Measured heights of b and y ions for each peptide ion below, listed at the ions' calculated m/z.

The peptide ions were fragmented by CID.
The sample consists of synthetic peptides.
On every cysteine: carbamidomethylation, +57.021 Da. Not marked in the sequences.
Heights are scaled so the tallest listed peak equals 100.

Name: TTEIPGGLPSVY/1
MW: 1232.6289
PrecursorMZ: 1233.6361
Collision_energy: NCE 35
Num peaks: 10
465.23 14 y4
578.32 3 y5
656.33 8 b7
769.41 48 b8
789.41 100 y8
866.46 1 b9
902.50 9 y9
953.49 4 b10
1031.54 2 y10
1052.56 64 b11

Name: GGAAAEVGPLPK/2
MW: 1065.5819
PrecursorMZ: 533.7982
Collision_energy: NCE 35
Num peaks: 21
186.09 4 b3
244.17 41 y2
257.12 12 b4
328.16 18 b5
357.25 2 y3
405.74 1 y8^2+
441.26 11 y9^2+
454.30 59 y4
457.20 28 b6
476.78 10 y10^2+
505.29 4 y11^2+
511.32 100 y5
556.27 55 b7
610.39 54 y6
613.29 51 b8
710.35 2 b9
739.43 46 y7
810.47 43 y8
823.43 80 b10
881.51 7 y9
920.48 4 b11

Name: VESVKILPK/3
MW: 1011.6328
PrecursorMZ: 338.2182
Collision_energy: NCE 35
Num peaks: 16
147.11 2 y1
229.12 18 b2
235.67 6 y4^2+
244.17 9 y2
299.72 2 y5^2+
328.70 3 b6^2+
357.25 5 y3
385.24 2 b7^2+
392.77 100 y7^2+
415.22 2 b4
433.77 1 b8^2+
457.29 62 y8^2+
470.33 6 y4
543.31 2 b5
598.43 3 y5
656.40 1 b6

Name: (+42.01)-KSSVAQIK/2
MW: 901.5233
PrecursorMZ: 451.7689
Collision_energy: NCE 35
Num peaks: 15
147.11 2 y1
171.11 25 b1
258.14 5 b2
260.20 3 y2
345.18 13 b3
366.72 1 y7^2+
378.72 7 b7^2+
388.26 3 y3
444.25 20 b4
459.29 11 y4
558.36 9 y5
643.34 2 b6
645.39 21 y6
732.43 100 y7
756.43 8 b7

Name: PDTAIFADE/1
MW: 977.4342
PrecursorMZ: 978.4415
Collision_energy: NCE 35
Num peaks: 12
314.13 8 b3
334.12 2 y3
385.17 14 b4
481.19 6 y4
498.26 40 b5
594.28 7 y5
645.32 42 b6
665.31 2 y6
716.36 46 b7
766.36 5 y7
831.39 100 b8
881.39 8 y8

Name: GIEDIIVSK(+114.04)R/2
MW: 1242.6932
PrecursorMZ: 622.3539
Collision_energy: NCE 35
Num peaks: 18
300.16 2 b3
358.72 4 y5^2+
415.18 17 b4
417.26 19 y2
472.78 1 y7^2+
504.29 81 y3
528.27 55 b5
537.30 16 y8^2+
593.84 5 y9^2+
603.36 85 y4
641.35 19 b6
716.44 100 y5
740.42 23 b7
827.45 7 b8
829.53 13 y6
944.55 15 y7
1069.59 4 b9
1073.59 5 y8

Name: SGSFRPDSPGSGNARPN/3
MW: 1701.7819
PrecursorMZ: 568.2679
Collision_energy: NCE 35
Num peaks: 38
230.11 20 y2
232.09 4 b3
286.15 4 y5^2+
314.66 4 y6^2+
316.66 1 b6^2+
358.18 12 y7^2+
379.16 2 b4
386.21 27 y3
417.69 20 b8^2+
435.21 100 y9^2+
457.25 54 y4
466.22 19 b9^2+
478.73 18 y10^2+
494.73 23 b10^2+
535.26 23 b5
536.24 15 y11^2+
538.24 89 b11^2+
571.29 4 y5
584.77 14 y12^2+
623.78 23 b13^2+
628.32 72 y6
632.32 1 b6
659.29 41 b14^2+
662.82 19 y13^2+
715.35 23 y7
736.36 34 y14^2+
737.35 98 b15^2+
747.34 16 b7
772.37 40 y8
779.87 38 y15^2+
785.87 6 b16^2+
808.38 6 y16^2+
834.37 76 b8
869.42 6 y9
956.45 1 y10
988.45 10 b10
1075.48 3 b11
1132.50 2 b12

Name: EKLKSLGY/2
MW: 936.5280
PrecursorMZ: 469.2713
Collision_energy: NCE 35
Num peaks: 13
182.08 100 y1
239.10 43 y2
258.14 7 b2
352.19 3 y3
371.23 15 b3
378.73 25 b7^2+
404.75 43 y7^2+
439.22 14 y4
499.32 11 b4
567.31 36 y5
680.40 90 y6
699.44 15 b6
756.46 75 b7